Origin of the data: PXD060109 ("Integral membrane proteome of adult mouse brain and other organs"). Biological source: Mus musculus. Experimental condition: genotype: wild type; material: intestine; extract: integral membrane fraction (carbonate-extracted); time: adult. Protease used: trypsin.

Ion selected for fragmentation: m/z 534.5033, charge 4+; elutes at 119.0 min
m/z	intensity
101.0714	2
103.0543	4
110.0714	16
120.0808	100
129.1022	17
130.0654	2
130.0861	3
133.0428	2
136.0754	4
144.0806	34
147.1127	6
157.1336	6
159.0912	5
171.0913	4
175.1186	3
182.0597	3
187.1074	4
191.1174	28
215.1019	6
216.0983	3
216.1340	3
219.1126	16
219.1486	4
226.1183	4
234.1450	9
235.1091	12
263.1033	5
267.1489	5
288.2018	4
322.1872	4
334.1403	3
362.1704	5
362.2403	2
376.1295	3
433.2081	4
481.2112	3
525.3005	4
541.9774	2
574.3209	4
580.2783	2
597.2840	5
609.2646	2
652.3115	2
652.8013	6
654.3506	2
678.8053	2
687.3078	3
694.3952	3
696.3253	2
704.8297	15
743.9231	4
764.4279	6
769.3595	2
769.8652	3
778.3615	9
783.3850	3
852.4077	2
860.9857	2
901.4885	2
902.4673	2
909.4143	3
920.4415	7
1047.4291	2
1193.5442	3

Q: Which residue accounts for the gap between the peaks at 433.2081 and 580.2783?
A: The match is phenylalanine (F): gap 147.0702, residue mass 147.0684.

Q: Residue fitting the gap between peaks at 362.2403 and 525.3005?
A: They sit 163.0602 apart, and that matches tyrosine (Y) (residue mass 163.0633).

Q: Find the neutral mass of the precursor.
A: M = (m/z − 1.00728) × 4 = 2133.984 Da.

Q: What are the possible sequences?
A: AFVDFFSQC(+57.02)LHEEYKSK
ID confidence: 0.99
Other candidates: nothing close

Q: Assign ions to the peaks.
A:
immonium F 120.08
a2 191.12
y1-H2O 129.10
immonium H 110.07
b2 219.11
y11++ 704.83
int FS 235.11
y12++ 778.36
y2 234.15
y7 920.44
y10-NH3++ 652.80
y1 147.11
int VD 215.10
y9++ 597.28
int DF 263.10
int FVD 362.17
b4 433.21
y4 525.30
immonium Y 136.08
int VD-CO 187.11
int SQ 216.10
y6 783.39
y9 1193.54
y14++ 909.41
y12-H2O++ 13C 769.87
y1-NH3 130.09
y2-H2O 216.13
int SQC(+57.02) 376.13
y11-NH3++ 696.33
y3 362.24
y10-H2O++ 652.31
immonium Q 101.07
immonium C(cam) 133.04
y12-H2O++ 769.36
b5 580.28
y5 654.35

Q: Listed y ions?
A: y1, y2, y3, y4, y5, y6, y7, y9, y11, y12 and y14.

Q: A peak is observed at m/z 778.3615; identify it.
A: mz=778.3615; ion=y12++; description=the last 12 residues (FSQCLHEEYKSK), charge 2+

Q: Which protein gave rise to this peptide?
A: Very-long-chain 3-oxoacyl-CoA reductase (Hsd17b12, O70503), residues 207 to 223.

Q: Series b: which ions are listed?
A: b2, b4 and b5.